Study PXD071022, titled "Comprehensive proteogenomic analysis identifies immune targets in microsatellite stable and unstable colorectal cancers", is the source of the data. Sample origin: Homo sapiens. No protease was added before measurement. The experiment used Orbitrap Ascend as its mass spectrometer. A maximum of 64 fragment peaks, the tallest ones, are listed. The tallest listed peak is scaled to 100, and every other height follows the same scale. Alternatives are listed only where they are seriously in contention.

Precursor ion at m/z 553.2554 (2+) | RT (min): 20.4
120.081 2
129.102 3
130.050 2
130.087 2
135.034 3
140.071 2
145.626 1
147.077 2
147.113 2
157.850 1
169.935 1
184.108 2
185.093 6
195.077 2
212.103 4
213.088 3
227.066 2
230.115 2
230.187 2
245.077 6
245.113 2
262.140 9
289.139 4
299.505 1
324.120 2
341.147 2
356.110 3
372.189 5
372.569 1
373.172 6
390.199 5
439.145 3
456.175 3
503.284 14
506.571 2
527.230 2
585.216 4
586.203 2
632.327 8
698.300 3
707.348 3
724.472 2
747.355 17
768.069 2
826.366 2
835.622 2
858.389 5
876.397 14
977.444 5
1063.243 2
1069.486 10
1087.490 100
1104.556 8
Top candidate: QTEDELQDK [99%]
Mods: none; Monoisotopic mass: 1104.4935 Da; Intensity explained: 40%; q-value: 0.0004; Source protein: Beta-casein (CSN2, P02666); Location: 55-63
Annotation: {"y(6)": 747.355, "y(7)": 876.397, "y(4)": 503.284, "y(2)": 262.140, "y(5)": 632.327, "y(3)-NH3": 373.172, "y(3)": 390.199, "y(7)-H2O": 858.389, "y(8)": 977.444, "y(3)-H2O": 372.189, "b(5)-H2O": 585.216, "b(2)-H2O": 212.103, "b(6)-H2O": 698.300, "b(4)-H2O": 456.175, "b(2)-NH3": 213.088, "y(1)-H2O": 129.102, "y(1)-NH3": 130.087, "b(5)-NH3": 586.203, "b(7)-H2O": 826.366, "y(1)": 147.113, "b(3)-H2O": 341.147, "b(2)": 230.115, "y(2)-NH3": 245.113}